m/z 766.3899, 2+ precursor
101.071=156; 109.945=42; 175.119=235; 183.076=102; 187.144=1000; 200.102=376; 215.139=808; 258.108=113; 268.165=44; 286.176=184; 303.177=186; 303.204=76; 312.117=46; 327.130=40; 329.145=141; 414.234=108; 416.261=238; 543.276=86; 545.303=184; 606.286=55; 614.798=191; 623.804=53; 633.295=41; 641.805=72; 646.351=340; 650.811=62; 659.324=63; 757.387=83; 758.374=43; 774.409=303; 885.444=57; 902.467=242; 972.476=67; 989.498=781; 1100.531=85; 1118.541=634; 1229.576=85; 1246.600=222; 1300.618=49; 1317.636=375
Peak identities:
175.119 → y1
303.177 → y2
416.261 → y3
545.303 → y4
646.351 → y5
774.409 → y6
902.467 → y7
989.498 → y8
1118.541 → y9
1246.600 → y10
623.804 → y10++
1317.636 → y11
659.324 → y11++
215.139 → b2
286.176 → b3
414.234 → b4
543.276 → b5
758.374 → b7
885.444 → y7-NH3
972.476 → y8-NH3
1100.531 → y9-H2O
1229.576 → y10-NH3
614.798 → y10-H2O++
1300.618 → y11-NH3
650.811 → y11-NH3++
268.165 → b3-H2O
187.144 → a2
757.387 → parent-H2O++
200.102 → internal AQ
258.108 → internal QE
329.145 → internal AQE
101.071 → imm. Q
Possible identities:
1. TLAQESQQTELQR (confidence 99%)
Modifications: none; Calculated mass: 1530.7638 Da; Share of listed intensity explained: 94%; Bonds covered: 11 of 12; Protein: Alcohol dehydrogenase 4 (Mp_4g17380, A0AAF6BAU6); Position in protein: 69-81; Measured neutral mass: 1530.765 Da; Termini: one end was not made by the enzyme

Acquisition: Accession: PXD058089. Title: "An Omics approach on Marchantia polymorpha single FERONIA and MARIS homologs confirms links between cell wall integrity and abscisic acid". The biological source of the sample is Marchantia polymorpha. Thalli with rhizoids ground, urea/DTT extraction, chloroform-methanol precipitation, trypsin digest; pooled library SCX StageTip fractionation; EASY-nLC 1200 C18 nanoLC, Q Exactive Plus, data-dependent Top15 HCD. Sample conditions: run type: fraction series; material: thallus with rhizoids; pooled conditions: Tak-1, Tak-2, Mpfer-1, Mpmri-1; extract: strong cation exchange fractionation; fraction: SCX fraction 5. The digestion used trypsin. Mass spectrometer Q Exactive Plus, fragmentation HCD.